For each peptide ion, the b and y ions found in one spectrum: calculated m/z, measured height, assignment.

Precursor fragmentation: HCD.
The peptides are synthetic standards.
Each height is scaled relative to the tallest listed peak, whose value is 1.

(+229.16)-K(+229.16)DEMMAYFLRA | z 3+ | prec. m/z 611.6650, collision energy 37
246.1561 (0.05) [y2]
294.2177 (0.09) [b1 2+]
351.7312 (1.00) [b2 2+]
359.2401 (0.05) [y3]
416.2525 (0.47) [b3 2+]
481.7727 (0.35) [b4 2+]
506.3085 (0.08) [y4]
547.2930 (0.41) [b5 2+]
582.8115 (0.99) [b6 2+]
664.3431 (0.65) [b7 2+]
669.3719 (0.15) [y5]
702.4550 (0.02) [b2]
737.8774 (0.22) [b8 2+]
740.4090 (0.14) [y6]
794.4194 (0.09) [b9 2+]
871.4495 (0.10) [y7]
872.4700 (0.05) [b10 2+]
1002.4899 (0.11) [y8]
1131.5326 (0.14) [y9]
1164.6157 (0.03) [b6]
1246.5594 (0.04) [y10]
1327.6791 (0.01) [b7]

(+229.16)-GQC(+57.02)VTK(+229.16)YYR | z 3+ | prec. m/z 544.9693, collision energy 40
175.1190 (1.00) [y1]
287.1917 (0.24) [b1]
338.1823 (0.15) [y2]
415.2502 (0.38) [b2]
429.7554 (0.04) [y4 2+]
480.2792 (0.08) [y5 2+]
501.2456 (0.13) [y3]
529.8134 (0.05) [y6 2+]
566.8311 (0.71) [b6 2+]
575.2809 (0.50) [b3]
609.8287 (0.10) [y7 2+]
648.3627 (0.29) [b7 2+]
673.8580 (0.12) [y8 2+]
674.3493 (0.30) [b4]
729.8944 (0.33) [b8 2+]
775.3970 (0.15) [b5]
858.5035 (0.05) [y4]
959.5512 (0.13) [y5]
1058.6196 (0.05) [y6]
1218.6503 (0.08) [y7]

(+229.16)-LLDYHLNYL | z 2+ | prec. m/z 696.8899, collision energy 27
295.1652 (0.05) [y2]
343.2543 (0.02) [b1]
409.2082 (0.06) [y3]
436.2474 (0.41) [b5 2+]
456.3383 (0.01) [b2]
492.7894 (0.26) [b6 2+]
522.2922 (0.03) [y4]
549.8109 (1.00) [b7 2+]
571.3653 (0.25) [b3]
631.3425 (0.69) [b8 2+]
659.3511 (0.03) [y5]
734.4286 (0.12) [b4]
822.4145 (0.09) [y6]
871.4875 (0.16) [b5]
984.5716 (0.11) [b6]

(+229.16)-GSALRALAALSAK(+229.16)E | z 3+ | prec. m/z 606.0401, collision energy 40
148.0604 (0.04) [y1]
253.1628 (0.06) [y2 2+]
287.1917 (0.07) [b1]
357.7266 (0.48) [b5 2+]
374.2237 (0.08) [b2]
393.2452 (0.09) [b6 2+]
445.2608 (0.40) [b3]
449.7872 (0.13) [b7 2+]
485.3058 (0.19) [b8 2+]
505.3183 (0.33) [y2]
520.8243 (0.28) [b9 2+]
558.3448 (0.35) [b4]
576.3555 (0.46) [y3]
577.3664 (0.28) [b10 2+]
620.8824 (0.33) [b11 2+]
656.4009 (0.19) [b12 2+]
663.3875 (1.00) [y4]
765.4643 (0.17) [y13 2+]
776.4716 (0.43) [y5]
785.4831 (0.06) [b6]
847.5087 (0.45) [y6]
918.5458 (0.27) [y7]
1031.6299 (0.10) [y8]
1040.6414 (0.08) [b9]
1102.6670 (0.14) [y9]
1153.7255 (0.07) [b10]

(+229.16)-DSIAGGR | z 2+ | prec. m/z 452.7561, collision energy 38
175.1190 (1.00) [y1]
232.1404 (0.07) [y2]
345.1971 (0.41) [b1]
360.1990 (0.18) [y4]
432.2292 (0.51) [b2]
473.2831 (0.09) [y5]
545.3132 (0.78) [b3]
560.3151 (1.00) [y6]
616.3503 (0.57) [b4]
673.3718 (0.34) [b5]
730.3933 (0.35) [b6]

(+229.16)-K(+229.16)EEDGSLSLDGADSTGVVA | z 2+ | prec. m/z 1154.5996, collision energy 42
189.1234 (0.11) [y2]
587.4281 (0.28) [b1]
709.4006 (0.12) [b9 2+]
716.4707 (0.20) [b2]
766.9141 (1.00) [b10 2+]
795.4248 (0.38) [b11 2+]
830.9434 (0.10) [b12 2+]
845.5133 (0.12) [b3]
888.4568 (0.23) [b13 2+]
960.5402 (0.59) [b4]
1017.5617 (0.13) [b5]
1060.5416 (0.06) [b17 2+]
1104.5938 (0.29) [b6]
1217.6777 (0.13) [b7]
1304.7098 (0.12) [b8]
1417.7938 (0.02) [b9]
1532.8208 (0.06) [b10]

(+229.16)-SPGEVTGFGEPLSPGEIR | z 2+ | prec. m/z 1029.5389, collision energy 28
175.1190 (0.17) [y1]
288.2030 (0.38) [y2]
317.2022 (1.00) [b1]
471.2765 (0.04) [b3]
474.2671 (0.01) [y4]
571.3198 (0.29) [y5]
600.3190 (0.28) [b4]
601.3142 (0.03) [y11 2+]
658.3519 (0.12) [y6]
699.3875 (0.21) [b5]
771.4359 (0.01) [y7]
800.4351 (0.12) [b6]
857.4566 (0.07) [b7]
868.4887 (0.56) [y8]
871.4414 (0.34) [y17 2+]
997.5313 (0.05) [y9]
1004.5250 (0.11) [b8]
1054.5527 (0.19) [y10]
1061.5465 (0.05) [b9]
1190.5891 (0.38) [b10]
1201.6212 (0.06) [y11]
1258.6426 (0.13) [y12]
1359.6903 (0.15) [y13]
1400.7260 (0.06) [b12]
1458.7587 (0.08) [y14]
1487.7579 (0.07) [b13]
1587.8013 (0.01) [y15]
1644.8228 (0.02) [y16]
1741.8755 (0.18) [y17]
1770.8748 (0.03) [b16]
1883.9589 (0.02) [b17]

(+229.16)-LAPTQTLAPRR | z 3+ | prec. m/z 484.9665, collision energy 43
175.1190 (0.47) [y1]
214.6400 (0.05) [y3 2+]
250.1586 (0.05) [y4 2+]
306.7007 (0.06) [y5 2+]
331.2201 (0.01) [y2]
343.2543 (0.35) [b1]
357.2245 (0.03) [y6 2+]
414.2914 (1.00) [b2]
421.2527 (0.04) [y7 2+]
428.2728 (0.10) [y3]
471.7776 (0.02) [y8 2+]
499.3099 (0.07) [y4]
520.3040 (0.09) [y9 2+]
555.8226 (0.05) [y10 2+]
612.3940 (0.15) [y5]
713.4417 (0.04) [y6]
740.4504 (0.05) [b5]
841.4981 (0.03) [y7]
1039.6007 (0.01) [y9]

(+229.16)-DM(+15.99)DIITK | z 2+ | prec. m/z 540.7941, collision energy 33
147.1128 (0.44) [y1]
248.1605 (1.00) [y2]
345.1971 (0.09) [b1]
361.2445 (0.11) [y3]
474.3286 (0.14) [y4]
607.2595 (0.57) [b3]
720.3436 (0.57) [b4]
833.4276 (0.58) [b5]
934.4753 (0.17) [b6]